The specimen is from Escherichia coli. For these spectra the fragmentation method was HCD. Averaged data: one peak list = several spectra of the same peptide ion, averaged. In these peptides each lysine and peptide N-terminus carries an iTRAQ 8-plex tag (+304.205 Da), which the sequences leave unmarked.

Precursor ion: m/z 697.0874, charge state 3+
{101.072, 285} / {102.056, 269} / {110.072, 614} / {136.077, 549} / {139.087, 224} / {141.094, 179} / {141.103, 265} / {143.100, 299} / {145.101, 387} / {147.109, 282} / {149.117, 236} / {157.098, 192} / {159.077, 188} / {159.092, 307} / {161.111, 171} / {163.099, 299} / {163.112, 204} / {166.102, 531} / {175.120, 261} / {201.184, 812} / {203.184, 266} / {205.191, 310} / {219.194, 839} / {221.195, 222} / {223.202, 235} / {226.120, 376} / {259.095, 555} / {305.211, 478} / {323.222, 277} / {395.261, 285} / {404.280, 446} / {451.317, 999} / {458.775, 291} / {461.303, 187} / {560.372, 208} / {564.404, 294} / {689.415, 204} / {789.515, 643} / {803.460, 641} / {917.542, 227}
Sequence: VGVENLVN(+0.98)AVPQLK [near certain, 98%]
PTMs: deamidation on N8
Molecular formula: C80[13C]14H161N23[15N]2O27
Monoisotopic mass: 2088.2404 Da
Share of listed intensity explained: 34%
Bond coverage: 8 of 13
From protein: L-asparaginase 2 (ansB, P00805)
Species: Escherichia coli
Order not shown by the fragments: L6-V10, P11-Q12
Marked peaks:
101.072: imm. Q
102.056: imm. E
305.211: intact tag
395.261: y4++
404.280: b1
451.317: y1
461.303: b2
560.372: b3
564.404: y2
689.415: b4
789.515: y4
803.460: b5